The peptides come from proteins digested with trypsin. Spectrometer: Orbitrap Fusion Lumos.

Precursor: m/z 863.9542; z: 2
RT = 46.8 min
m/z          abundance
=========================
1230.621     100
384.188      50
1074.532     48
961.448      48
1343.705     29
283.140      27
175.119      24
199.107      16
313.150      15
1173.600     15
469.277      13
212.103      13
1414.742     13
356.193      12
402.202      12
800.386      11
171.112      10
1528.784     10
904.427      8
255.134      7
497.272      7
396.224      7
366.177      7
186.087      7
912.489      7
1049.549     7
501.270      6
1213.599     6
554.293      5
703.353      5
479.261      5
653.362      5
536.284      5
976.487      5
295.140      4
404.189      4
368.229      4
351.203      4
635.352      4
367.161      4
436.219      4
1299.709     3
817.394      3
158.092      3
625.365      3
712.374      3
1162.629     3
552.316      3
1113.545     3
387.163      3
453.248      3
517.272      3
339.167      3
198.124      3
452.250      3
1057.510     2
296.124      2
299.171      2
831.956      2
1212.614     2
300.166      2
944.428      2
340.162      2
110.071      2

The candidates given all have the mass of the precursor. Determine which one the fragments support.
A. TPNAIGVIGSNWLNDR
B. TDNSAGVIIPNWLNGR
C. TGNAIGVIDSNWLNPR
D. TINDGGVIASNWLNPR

A - TPNAIGVIGSNWLNDR.

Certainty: 90%
Peak assignments:
158.09  y1-NH3+
171.11  a2+
175.12  y1+
186.09  internal-NA
199.11  b2+
212.10  internal-PN
283.14  internal-PNA
295.14  b3-H2O+
296.12  b3-NH3+
299.17  internal-NAI
313.15  b3+
356.19  a4+
366.18  b4-H2O+
367.16  b4-NH3+
384.19  b4+
387.16  y3-NH3+
396.22  internal-PNAI
404.19  y3+
453.25  internal-PNAIG
469.28  a5+
479.26  b5-H2O+
497.27  b5+
517.27  y4+
536.28  b6-H2O+
552.32  internal-PNAIGV
554.29  b6+
625.37  a7+
635.35  b7-H2O+
653.36  b7+
703.35  y5+
817.39  y6+
904.43  y7+
944.43  y8-NH3+
961.45  y8+
1057.51  y9-NH3+
1074.53  y9+
1173.60  y10+
1212.61  y11-H2O+
1213.60  y11-NH3+
1230.62  y11+
1343.71  y12+
1414.74  y13+
1528.78  y14+